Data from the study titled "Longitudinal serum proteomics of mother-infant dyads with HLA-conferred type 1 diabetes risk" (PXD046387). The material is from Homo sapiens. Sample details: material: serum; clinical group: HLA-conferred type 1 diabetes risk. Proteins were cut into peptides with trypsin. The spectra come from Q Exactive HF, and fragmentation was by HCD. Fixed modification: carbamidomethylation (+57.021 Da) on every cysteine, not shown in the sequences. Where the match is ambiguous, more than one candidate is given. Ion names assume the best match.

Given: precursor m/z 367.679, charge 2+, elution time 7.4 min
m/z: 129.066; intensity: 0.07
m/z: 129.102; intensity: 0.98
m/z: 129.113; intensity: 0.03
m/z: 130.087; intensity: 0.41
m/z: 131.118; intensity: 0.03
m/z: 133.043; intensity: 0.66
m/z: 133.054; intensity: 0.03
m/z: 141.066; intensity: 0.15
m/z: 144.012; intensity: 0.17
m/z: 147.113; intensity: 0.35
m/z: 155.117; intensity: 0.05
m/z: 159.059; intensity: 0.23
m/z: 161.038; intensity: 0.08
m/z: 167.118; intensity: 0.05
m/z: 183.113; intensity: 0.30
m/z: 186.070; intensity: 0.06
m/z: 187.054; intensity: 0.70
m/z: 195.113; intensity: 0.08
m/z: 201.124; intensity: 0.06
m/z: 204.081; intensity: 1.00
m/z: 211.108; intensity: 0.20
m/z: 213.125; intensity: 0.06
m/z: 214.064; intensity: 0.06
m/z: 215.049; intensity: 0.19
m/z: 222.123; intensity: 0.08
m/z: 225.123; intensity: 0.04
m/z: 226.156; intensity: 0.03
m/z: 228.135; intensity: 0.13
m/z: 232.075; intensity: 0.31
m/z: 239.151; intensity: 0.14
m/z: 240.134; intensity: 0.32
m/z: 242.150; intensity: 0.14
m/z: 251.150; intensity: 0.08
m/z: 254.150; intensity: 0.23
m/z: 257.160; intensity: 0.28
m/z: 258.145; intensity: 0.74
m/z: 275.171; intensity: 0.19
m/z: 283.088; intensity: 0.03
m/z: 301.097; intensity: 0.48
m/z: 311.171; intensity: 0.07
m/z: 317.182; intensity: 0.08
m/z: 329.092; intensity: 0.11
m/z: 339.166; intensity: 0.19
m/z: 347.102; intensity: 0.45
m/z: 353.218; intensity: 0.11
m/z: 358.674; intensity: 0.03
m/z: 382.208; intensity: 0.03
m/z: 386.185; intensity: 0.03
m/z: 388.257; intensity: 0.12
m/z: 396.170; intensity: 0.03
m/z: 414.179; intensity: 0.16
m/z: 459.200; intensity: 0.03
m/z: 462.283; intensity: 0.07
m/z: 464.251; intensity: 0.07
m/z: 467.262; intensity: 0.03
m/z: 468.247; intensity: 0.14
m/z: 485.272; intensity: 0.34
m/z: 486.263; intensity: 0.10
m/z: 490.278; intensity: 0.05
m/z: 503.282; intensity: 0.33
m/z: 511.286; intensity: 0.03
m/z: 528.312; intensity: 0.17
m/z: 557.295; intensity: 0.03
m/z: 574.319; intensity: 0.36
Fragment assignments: 129.102 is y1-H2O; 258.145 is y3-NH3; 133.043 is imm(C(cam)); 347.102 is b3; 130.087 is y1-NH3; 147.113 is y1; 257.160 is y3-H2O; 275.171 is y3; 388.257 is y4; 329.092 is b3-H2O; 201.124 is y2-NH3; 358.674 is precursor-H2O++
Putative IDs:
  [Formyl]-TGCIGAK (likely)
  T[Formyl]GCIGAK (long shot)
Protein's organism: Homo sapiens
Neutral mass: 733.343 Da